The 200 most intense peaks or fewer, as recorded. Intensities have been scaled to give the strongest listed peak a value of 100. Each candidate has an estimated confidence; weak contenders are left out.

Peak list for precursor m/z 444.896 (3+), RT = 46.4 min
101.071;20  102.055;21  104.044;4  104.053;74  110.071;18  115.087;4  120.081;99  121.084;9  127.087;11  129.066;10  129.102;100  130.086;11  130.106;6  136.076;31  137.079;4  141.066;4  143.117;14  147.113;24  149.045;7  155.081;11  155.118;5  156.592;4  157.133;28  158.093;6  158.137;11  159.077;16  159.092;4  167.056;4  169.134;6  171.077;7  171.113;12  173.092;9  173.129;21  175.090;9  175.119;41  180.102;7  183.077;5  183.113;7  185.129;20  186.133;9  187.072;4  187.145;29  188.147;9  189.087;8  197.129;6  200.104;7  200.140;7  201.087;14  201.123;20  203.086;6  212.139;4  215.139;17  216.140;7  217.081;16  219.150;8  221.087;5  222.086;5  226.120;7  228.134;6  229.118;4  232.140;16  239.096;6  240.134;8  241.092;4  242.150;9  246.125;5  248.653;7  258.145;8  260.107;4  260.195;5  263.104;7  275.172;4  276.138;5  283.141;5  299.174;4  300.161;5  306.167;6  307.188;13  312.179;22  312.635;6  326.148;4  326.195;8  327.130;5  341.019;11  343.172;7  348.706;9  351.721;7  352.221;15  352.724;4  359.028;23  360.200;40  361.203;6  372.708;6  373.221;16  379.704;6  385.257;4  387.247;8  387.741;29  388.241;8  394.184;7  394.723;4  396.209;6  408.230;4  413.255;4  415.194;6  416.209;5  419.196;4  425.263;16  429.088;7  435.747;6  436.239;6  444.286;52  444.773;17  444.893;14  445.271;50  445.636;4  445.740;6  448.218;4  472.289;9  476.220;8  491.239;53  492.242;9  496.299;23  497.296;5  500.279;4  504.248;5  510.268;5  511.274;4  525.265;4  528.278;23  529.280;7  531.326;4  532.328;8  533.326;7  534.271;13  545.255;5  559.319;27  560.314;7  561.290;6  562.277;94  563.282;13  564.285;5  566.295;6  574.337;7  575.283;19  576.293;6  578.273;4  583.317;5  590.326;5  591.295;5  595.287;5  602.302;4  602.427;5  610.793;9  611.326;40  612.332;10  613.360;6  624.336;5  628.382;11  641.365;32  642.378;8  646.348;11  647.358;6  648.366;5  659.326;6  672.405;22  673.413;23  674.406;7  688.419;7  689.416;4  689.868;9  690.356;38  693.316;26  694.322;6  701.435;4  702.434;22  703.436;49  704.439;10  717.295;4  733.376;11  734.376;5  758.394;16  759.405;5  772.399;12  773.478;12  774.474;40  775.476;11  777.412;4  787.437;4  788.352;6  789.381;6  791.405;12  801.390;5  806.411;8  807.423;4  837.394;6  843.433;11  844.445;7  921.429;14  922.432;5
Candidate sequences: {"M(ox)KAEVFDALHR": "high, 99%"}
Modified residues: oxidation on M1
Theoretical neutral mass: 1331.6656 Da
Share of listed intensity explained: 19%
Cleavages seen: 8 of 10
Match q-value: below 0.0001
Source protein: YtxH domain-containing protein (DW712_04500, A0A139KM07)
Position in protein: 34-44
Protein's organism: Bacteroides intestinalis
Order not shown by the fragments: M1-K2, A3-E4
Fragment matches: immonium E (102.055) | immonium M (104.053) | immonium H (110.071) | immonium F (120.081) | immonium F isotope (121.084) | y2²⁺ (156.592) | y1-NH3 (158.093) | y1 (175.119) | b2-CH4SO (212.139) | y4²⁺ (248.653) | b2 (276.138) | y5²⁺ (306.167) | y2 (312.179) | y6²⁺ (379.704) | y3-NH3 (408.230) | b7²⁺ (419.196) | y3 (425.263) | precursor³⁺ (444.893) | b4 (476.220) | y4 (496.299) | b5 (575.283) | y5 (611.326) | y5 isotope (612.332) | y6 (758.394)

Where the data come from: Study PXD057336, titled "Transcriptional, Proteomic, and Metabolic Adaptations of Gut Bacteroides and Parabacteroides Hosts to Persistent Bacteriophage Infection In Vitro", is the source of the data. For digestion, trypsin was used. MS instrument: Orbitrap Exploris 480 | fragmentation: HCD.